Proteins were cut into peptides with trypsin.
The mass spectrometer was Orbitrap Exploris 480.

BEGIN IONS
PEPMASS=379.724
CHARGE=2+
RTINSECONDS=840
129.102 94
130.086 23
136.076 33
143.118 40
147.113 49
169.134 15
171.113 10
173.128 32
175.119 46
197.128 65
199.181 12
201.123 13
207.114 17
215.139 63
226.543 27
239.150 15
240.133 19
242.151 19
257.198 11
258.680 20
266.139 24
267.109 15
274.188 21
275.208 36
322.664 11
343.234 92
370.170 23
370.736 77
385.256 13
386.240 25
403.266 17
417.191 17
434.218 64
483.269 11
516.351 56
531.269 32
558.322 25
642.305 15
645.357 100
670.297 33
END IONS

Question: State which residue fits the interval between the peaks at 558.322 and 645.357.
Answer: It works out to 87.035, which fits serine (S) (residue mass 87.032).

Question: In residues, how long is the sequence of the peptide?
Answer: 7 residues in total.

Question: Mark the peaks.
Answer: 147.113: y1, 343.234: y3, 558.322: y5, 645.357: y6, 201.123: b2, 129.102: y1-H2O, 130.086: y1-NH3, 173.128: a2

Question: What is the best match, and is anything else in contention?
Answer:
  ISSQPVK [90%]

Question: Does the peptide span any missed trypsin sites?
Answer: None present.